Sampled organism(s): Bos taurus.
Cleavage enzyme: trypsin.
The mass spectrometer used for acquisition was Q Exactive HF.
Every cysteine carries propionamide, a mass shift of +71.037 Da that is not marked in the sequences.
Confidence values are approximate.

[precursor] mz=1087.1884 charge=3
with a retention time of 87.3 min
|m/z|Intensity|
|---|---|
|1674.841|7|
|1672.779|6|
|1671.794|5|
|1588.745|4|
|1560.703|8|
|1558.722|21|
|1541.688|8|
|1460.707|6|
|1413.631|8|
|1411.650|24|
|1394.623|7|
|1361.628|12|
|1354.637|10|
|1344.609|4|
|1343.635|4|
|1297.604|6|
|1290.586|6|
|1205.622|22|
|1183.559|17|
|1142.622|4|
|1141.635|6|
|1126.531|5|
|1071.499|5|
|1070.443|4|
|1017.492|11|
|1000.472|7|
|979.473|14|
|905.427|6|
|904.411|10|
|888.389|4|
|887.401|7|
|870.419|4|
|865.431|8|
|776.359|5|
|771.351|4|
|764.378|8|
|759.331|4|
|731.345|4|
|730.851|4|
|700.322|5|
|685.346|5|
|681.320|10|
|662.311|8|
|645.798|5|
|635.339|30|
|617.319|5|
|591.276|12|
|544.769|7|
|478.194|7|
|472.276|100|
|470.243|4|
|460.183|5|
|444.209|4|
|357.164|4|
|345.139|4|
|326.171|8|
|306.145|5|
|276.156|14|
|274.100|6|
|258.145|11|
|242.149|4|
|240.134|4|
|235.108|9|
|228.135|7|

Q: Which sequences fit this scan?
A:
1. AYAGDIANQLASDAVQIFGGNGFNTEYPVEK, probability 99%

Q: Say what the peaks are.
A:
| m/z | ion |
|---|---|
| 472.276 | y4 |
| 635.339 | y5 |
| 1411.650 | y13 |
| 1558.722 | y14 |
| 1183.559 | y10 |
| 276.156 | y2 |
| 979.473 | y8 |
| 591.276 | b6 |
| 1361.628 | b14 |
| 258.145 | y2-H2O |
| 1017.492 | b10 |
| 904.411 | b9 |
| 1354.637 | y12 |
| 235.108 | b2 |
| 865.431 | y7 |
| 764.378 | y6 |
| 662.311 | b7 |
| 326.171 | internal-PVE |
| 1541.688 | y14-NH3 |
| 1000.472 | b10-NH3 |
| 1394.623 | y13-NH3 |
| 228.135 | internal-VQ |
| 887.401 | b9-NH3 |
| 478.194 | b5 |
| 274.100 | internal-ASD |
| 1290.586 | b13 |
| 1460.707 | b15 |
| 1297.604 | y11 |
| 1126.531 | y9 |
| 776.359 | b8 |
| 1071.499 | b11-NH3 |
| 617.319 | y5-H2O |
| 1671.794 | y15 |
| 460.183 | b5-H2O |
| 306.145 | b3 |
| 771.351 | y14-NH3^2+ |
| 1344.609 | b14-NH3 |
| 759.331 | b8-NH3 |
| 1343.635 | b14-H2O |
| 242.149 | internal-QL |
| 345.139 | internal-NTE |
| 1588.745 | b16 |

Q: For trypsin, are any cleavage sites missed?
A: None.

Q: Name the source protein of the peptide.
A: Medium-chain specific acyl-CoA dehydrogenase, mitochondrial (ACADM, Q3SZB4), residues 359 to 389.

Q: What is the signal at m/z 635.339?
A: The ion observed at m/z 635.339 is y5. It represents the last 5 residues (YPVEK), charge 1+.